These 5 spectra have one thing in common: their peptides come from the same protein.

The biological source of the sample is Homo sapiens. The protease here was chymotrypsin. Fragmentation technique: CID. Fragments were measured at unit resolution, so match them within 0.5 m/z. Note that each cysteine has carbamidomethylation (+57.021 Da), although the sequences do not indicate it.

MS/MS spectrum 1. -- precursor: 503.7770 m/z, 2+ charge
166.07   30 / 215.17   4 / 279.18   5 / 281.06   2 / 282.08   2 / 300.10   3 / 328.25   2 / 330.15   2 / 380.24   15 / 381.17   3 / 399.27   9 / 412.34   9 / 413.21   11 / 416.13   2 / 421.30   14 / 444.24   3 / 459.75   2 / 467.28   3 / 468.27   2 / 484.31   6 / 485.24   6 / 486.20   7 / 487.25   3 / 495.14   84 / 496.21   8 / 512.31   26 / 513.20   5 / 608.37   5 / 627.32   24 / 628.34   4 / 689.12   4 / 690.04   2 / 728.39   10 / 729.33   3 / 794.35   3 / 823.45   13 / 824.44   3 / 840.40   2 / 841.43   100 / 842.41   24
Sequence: IVDALDTLF
Confidence: almost certain, 99%
Also possible: -
Explained peaks: 166.07 = y1; 279.18 = y2; 300.10 = a3; 328.25 = b3; 380.24 = y3; 399.27 = b4; 484.31 = a5; 512.31 = b5; 513.20 = b5 13C; 608.37 = y5; 627.32 = b6; 628.34 = b6 13C; 728.39 = b7; 729.33 = b7 13C; 794.35 = y7; 823.45 = b8-H2O; 824.44 = b8-H2O 13C; 841.43 = b8; 842.41 = b8 13C

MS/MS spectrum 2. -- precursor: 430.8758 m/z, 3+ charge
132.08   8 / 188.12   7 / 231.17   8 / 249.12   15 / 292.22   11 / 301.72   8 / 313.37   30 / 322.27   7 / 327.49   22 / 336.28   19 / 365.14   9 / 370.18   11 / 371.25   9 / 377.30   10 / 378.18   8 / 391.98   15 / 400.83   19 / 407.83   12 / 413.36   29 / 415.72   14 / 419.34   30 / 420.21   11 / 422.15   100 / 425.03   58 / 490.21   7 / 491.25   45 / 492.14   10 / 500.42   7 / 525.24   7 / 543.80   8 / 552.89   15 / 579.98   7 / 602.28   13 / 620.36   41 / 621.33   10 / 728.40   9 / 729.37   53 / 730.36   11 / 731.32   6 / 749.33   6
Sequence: KHEFEEAKSW
Confidence: almost certain, 99%
Also possible: -
Explained peaks: 249.12 = b2-NH3; 292.22 = y2; 301.72 = y5-H2O++; 336.28 = b5++; 377.30 = b3-H2O; 400.83 = b6++; 425.03 = parent-H2O+++; 491.25 = y4; 492.14 = y4 13C; 500.42 = b8++; 525.24 = b4-NH3; 543.80 = b9++; 620.36 = y5; 621.33 = y5 13C; 749.33 = y6

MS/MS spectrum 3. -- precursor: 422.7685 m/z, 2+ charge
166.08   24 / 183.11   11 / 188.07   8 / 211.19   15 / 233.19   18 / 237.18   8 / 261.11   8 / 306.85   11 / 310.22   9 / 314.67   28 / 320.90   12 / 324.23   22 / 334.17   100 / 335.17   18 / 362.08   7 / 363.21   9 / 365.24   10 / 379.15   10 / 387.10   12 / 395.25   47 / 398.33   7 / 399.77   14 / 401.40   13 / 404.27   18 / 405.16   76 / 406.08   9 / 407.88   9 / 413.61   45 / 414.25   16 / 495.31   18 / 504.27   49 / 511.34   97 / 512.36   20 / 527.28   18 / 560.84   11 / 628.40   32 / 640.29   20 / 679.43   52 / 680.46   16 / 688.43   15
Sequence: GVKLLPAF
Confidence: almost certain, 99%
Also possible: -
Explained peaks: 166.08 = y1; 237.18 = y2; 334.17 = y3; 398.33 = b4; 413.61 = parent-H2O++; 511.34 = b5; 512.36 = b5 13C; 679.43 = b7; 680.46 = b7 13C; 688.43 = y6

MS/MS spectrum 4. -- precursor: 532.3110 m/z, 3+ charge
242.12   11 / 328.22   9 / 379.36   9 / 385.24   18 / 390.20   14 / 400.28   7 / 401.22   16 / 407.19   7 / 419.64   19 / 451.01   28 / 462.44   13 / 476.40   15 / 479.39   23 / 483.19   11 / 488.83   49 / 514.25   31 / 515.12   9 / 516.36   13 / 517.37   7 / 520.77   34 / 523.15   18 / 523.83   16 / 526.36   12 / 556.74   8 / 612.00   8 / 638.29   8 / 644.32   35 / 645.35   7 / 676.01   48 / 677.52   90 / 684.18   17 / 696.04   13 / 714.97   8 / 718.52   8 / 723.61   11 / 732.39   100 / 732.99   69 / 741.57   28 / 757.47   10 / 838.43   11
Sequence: LQKLPEEIQRDIL
Confidence: almost certain, 99%
Also possible: -
Explained peaks: 242.12 = b2; 379.36 = y6++; 419.64 = b7++; 451.01 = b11+++; 476.40 = b8++; 483.19 = b4; 488.83 = b12+++; 516.36 = y4; 526.36 = parent-H2O+++; 556.74 = y9++; 644.32 = y5; 645.35 = y5 13C; 676.01 = b11++; 677.52 = y11++; 723.61 = b12-H2O++; 732.39 = b12++; 741.57 = y12++; 757.47 = y6; 838.43 = b7

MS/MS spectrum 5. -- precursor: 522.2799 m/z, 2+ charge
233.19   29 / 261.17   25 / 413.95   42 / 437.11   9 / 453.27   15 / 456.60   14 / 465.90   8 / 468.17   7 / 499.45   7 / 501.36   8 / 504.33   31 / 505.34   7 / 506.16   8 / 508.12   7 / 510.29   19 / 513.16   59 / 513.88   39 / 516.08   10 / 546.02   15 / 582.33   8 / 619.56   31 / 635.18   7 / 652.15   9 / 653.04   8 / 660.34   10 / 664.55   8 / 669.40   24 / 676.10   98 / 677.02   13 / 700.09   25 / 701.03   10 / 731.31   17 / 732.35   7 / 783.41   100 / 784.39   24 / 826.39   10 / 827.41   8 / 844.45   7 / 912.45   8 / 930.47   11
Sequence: IFNSEAHLL
Confidence: almost certain, 99%
Also possible: -
Explained peaks: 233.19 = a2; 261.17 = b2; 453.27 = y4; 465.90 = y8++; 513.16 = parent-H2O++; 582.33 = y5; 669.40 = y6; 783.41 = y7; 784.39 = y7 13C; 930.47 = y8

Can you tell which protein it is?
Mannosyl-oligosaccharide 1,2-alpha-mannosidase IA (MAN1A1, P33908).

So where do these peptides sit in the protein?
LQKLPEEIQRDIL (139-151), IVDALDTLF (241-249), KHEFEEAKSW (254-263), GVKLLPAF (309-316), IFNSEAHLL (630-638).

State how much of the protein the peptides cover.
The covered part amounts to 49 of 653 residues (8%).